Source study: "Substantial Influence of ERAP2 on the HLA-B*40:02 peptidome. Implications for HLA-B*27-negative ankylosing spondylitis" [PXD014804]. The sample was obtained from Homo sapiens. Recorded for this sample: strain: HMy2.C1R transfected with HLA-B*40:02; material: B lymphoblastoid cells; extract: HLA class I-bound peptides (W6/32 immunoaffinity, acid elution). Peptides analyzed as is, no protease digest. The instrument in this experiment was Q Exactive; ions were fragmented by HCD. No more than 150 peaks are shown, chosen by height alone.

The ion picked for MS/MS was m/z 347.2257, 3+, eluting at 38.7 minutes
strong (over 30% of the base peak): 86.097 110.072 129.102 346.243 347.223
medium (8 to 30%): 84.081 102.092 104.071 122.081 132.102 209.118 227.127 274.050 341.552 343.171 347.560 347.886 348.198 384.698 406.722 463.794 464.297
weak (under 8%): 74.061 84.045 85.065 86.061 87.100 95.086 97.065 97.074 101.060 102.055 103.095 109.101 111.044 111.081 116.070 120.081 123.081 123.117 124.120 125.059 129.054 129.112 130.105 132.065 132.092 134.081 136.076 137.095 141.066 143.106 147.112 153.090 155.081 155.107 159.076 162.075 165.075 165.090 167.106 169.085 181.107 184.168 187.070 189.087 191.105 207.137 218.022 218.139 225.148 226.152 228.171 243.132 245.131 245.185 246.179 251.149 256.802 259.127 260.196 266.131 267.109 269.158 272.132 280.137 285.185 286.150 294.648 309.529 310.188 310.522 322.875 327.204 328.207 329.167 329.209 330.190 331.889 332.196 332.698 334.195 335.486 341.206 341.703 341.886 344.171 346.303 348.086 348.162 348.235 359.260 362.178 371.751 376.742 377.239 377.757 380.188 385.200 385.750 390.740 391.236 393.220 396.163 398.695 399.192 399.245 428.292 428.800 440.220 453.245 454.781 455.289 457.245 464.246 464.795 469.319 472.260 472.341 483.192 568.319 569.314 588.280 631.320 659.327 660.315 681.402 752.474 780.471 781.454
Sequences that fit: {"REGPKLVKL": 0.99}
Theoretical neutral mass: 1038.6550 Da | Backbone bonds with an ion: 7 of 8 | Protein match: Sterile alpha motif domain-containing protein 9 (SAMD9, Q5K651) | Observed mass: 1038.655 Da
Ions assigned: y1 (132.102), y2 (260.196), b2 (286.150), b3 (343.171), b4 (440.220), b5 (568.319), b6 (681.402), b6^2 (341.206), b7 (780.471), b7^2 (390.740), b6-18^2 (332.196), a1 (129.112), a7 (752.474), precursor-17^3 (341.552), precursor^3 (347.223), imm(E-18) (84.045), imm(K-17) (84.081), imm(L/I) (86.097), imm(E) (102.055), imm(L/I) 13C (87.100), b6-18^2 13C (332.698), precursor-17^3 13C (341.886), b3 13C (344.171), precursor^3 13C (347.560)